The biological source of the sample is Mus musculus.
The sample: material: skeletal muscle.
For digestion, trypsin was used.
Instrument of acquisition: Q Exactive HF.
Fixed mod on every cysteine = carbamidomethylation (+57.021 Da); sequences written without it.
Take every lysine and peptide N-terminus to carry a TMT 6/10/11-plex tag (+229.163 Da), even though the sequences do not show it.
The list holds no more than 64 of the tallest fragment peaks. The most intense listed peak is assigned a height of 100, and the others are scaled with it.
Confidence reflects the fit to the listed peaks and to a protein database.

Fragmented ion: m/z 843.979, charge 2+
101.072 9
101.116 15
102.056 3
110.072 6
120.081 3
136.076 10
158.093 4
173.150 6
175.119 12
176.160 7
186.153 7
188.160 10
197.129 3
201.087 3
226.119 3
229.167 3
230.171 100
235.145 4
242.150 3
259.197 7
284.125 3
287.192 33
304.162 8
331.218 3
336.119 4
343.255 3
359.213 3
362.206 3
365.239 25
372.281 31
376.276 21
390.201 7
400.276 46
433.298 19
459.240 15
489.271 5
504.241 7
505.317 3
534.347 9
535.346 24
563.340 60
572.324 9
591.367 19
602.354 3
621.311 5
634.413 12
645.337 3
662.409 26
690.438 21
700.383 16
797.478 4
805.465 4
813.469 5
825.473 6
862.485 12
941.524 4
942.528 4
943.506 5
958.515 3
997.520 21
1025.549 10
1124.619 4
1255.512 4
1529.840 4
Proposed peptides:
  GLYVYGDVGTGK - 99%
Mods: only the fixed ones
Formula: C72[13C]8H125N15[15N]2O22
Calculated mass: 1685.9394 Da
Matched intensity: 67%
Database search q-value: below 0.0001
Protein match: AFG1-like ATPase (Afg1l, Q3V384)
Taxon: Mus musculus
Precursor neutral mass: 1685.943 Da
Fragment assignments: 136.076 immonium Y | 230.171 intact tag | 259.197 a1 | 287.192 b1 | 336.119 int YGD | 372.281 a2 | 376.276 y1 | 400.276 b2 | 433.298 y2 | 534.347 y3 | 535.346 a3 | 563.340 b3 | 591.367 y4 | 634.413 a4 | 662.409 b4 | 690.438 y5 | 797.478 a5 | 805.465 y6 | 825.473 b5 | 862.485 y7 | 997.520 b7 | 1025.549 y8 | 1124.619 y9
Likely also present: NDLQLQVQAEQDNLADAEER, charge 3, m/z 843.42; its peaks: 175.119 y1 | 304.162 y2 | 459.240 b2 | 504.241 y4 | 572.324 b3 | 700.383 b4 | 813.469 b5 | 941.524 b6